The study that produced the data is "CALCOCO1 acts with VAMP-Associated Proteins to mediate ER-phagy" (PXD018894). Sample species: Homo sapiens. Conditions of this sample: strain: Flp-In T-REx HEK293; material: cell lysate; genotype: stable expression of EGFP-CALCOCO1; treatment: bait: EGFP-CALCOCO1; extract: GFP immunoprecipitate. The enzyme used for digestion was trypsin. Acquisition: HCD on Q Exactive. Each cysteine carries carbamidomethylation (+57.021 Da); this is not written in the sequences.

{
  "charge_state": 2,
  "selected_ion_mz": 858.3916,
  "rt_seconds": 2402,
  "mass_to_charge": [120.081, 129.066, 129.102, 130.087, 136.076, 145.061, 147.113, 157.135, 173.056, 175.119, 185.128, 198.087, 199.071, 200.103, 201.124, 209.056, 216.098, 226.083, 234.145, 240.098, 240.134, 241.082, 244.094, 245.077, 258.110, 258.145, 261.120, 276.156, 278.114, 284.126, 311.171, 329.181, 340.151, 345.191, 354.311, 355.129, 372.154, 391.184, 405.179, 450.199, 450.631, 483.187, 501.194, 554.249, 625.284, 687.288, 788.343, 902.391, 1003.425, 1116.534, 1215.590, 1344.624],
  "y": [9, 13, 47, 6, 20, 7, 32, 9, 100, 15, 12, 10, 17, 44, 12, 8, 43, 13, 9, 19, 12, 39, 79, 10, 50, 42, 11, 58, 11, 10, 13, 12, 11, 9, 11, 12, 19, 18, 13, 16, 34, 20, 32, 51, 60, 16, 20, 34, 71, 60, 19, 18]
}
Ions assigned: 147.113 (y1) | 276.156 (y2) | 391.184 (y3) | 554.249 (y4) | 625.284 (y5) | 788.343 (y6) | 902.391 (y7) | 1003.425 (y8) | 1116.534 (y9) | 1215.590 (y10) | 1344.624 (y11) | 173.056 (b2) | 244.094 (b3) | 372.154 (b4) | 501.194 (b5) | 129.102 (y1-H2O) | 130.087 (y1-NH3) | 258.145 (y2-H2O) | 226.083 (b3-H2O) | 355.129 (b4-NH3) | 483.187 (b5-H2O) | 145.061 (a2) | 216.098 (a3) | 129.066 (int GA) | 200.103 (int AQ) | 240.098 (int QE-H2O) | 245.077 (int DE) | 258.110 (int QE) | 278.114 (int NY) | 311.171 (int LTN-H2O) | 329.181 (int LTN) | 450.199 (int TNYA) | 136.076 (imm. Y)
Candidates, best first:
- DGAQEVLTNYAYDEK (99%)
Chemical formula: C74H110N18O29
Explained intensity: 80%
Bonds covered: 13 of 14
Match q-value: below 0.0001
Precursor neutral mass: 1714.769 Da
Order taken from the database: D1-G2